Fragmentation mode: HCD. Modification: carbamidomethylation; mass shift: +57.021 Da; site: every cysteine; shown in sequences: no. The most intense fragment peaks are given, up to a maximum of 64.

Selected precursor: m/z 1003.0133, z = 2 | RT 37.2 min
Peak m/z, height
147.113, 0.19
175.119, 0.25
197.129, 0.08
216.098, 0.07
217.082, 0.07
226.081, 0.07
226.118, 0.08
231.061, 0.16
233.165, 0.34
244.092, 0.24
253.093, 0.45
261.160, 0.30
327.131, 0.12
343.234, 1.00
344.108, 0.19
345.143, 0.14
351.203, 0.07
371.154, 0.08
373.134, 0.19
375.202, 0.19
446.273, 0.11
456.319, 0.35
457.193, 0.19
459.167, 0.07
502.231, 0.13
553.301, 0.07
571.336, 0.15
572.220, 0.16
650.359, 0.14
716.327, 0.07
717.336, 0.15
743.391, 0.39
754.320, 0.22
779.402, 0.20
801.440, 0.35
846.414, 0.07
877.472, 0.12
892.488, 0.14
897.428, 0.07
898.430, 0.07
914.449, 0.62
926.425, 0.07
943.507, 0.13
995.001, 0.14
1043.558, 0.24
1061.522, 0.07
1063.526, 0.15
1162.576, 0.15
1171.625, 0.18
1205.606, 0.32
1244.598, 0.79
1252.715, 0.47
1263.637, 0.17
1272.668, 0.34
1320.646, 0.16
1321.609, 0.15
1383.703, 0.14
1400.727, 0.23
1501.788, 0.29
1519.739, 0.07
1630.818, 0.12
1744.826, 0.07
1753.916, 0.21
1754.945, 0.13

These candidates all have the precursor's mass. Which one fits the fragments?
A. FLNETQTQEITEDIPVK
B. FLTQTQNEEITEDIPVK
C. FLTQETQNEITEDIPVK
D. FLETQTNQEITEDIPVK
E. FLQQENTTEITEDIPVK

Choice A (FLNETQTQEITEDIPVK).

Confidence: secure, 99%
Explained peaks: 147.113 y1 | 233.165 a2 | 261.160 b2 | 327.131 internal NET-H2O | 343.234 y3 | 345.143 internal NET | 375.202 b3 | 456.319 y4 | 716.327 b6-NH3 | 801.440 y7 | 1043.558 y9 | 1171.625 y10 | 1272.668 y11 | 1383.703 y12-NH3 | 1400.727 y12 | 1501.788 y13 | 1630.818 y14